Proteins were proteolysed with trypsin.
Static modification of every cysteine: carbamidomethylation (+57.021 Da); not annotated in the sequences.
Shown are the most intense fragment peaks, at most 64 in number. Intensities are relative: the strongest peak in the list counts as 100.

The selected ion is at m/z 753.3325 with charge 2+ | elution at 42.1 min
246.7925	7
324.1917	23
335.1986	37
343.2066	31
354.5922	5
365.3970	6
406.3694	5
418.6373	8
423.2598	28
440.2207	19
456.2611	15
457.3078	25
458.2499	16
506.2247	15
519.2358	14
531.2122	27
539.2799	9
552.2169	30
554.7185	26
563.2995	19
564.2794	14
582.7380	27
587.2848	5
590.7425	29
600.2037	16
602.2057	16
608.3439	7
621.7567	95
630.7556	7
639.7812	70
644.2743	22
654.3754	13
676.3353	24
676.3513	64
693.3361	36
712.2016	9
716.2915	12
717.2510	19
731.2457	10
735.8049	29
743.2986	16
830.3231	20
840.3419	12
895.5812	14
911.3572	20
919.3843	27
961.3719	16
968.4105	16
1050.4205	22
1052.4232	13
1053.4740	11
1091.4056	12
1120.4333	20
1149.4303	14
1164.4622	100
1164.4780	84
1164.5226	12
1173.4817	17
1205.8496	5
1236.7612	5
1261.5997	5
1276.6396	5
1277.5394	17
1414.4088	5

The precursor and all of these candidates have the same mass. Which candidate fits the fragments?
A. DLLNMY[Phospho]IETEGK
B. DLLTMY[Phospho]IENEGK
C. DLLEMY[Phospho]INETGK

DLLNMY[Phospho]IETEGK, candidate A. Matched b and y ions per candidate: 9 for A, 4 for B and 3 for C.

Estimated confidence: 99%
Peak labels:
ion	m/z
y6	676.3513
y7	919.3843
y8	1050.4205
y9	1164.4622
y9++	582.7380
y10	1277.5394
b5	587.2848
b6	830.3231
b9	1173.4817
y10-NH3++	630.7556
b3-H2O	324.1917
int(LNMY[Phospho])	602.2057